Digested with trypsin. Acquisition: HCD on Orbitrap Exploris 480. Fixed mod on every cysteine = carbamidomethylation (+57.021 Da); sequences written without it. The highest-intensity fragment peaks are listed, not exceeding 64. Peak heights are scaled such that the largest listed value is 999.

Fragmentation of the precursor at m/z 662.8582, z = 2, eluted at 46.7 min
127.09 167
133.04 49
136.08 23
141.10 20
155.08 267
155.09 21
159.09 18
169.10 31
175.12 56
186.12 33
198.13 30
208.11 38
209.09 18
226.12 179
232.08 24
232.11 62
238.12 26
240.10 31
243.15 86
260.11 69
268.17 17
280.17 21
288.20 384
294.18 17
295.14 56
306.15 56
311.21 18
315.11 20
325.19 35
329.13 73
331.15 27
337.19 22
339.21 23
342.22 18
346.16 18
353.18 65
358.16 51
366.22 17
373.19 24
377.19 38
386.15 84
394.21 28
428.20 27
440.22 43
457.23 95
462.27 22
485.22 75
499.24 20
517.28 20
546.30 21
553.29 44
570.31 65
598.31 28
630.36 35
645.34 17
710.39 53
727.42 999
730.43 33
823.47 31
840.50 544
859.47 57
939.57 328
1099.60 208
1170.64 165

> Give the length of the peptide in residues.
12 residues long.

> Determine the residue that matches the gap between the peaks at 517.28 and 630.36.
The peaks are 113.08 apart, matching leucine or isoleucine (L/I) with residue mass 113.08.

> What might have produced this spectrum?
#1 GPACVLPINDIR, near certain, 99%

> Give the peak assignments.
[(127.09, "a2"), (133.04, "imm C(cam)"), (141.10, "int. PA-CO"), (155.08, "b2"), (169.10, "int. PA"), (175.12, "y1"), (198.13, "a3"), (208.11, "b3-H2O"), (226.12, "b3"), (232.08, "int. AC"), (232.11, "int. CV-CO"), (260.11, "int. CV"), (288.20, "y2"), (325.19, "int. PIN"), (329.13, "int. PAC"), (331.15, "int. ACV"), (358.16, "a4"), (373.19, "int. CVL"), (386.15, "b4"), (428.20, "int. PACV"), (440.22, "int. PIND"), (457.23, "a5"), (485.22, "b5"), (517.28, "y4"), (570.31, "a6"), (598.31, "b6"), (630.36, "y5"), (710.39, "y6-NH3"), (727.42, "y6"), (823.47, "y7-NH3"), (840.50, "y7"), (939.57, "y8"), (1099.60, "y9"), (1170.64, "y10")]

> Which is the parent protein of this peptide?
Protein hu-li tai shao isoform X1 (LOC113496708, A0A7E5VTZ6), residues 92 to 103.

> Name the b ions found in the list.
b2, b3, b4, b5 and b6.

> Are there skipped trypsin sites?
None.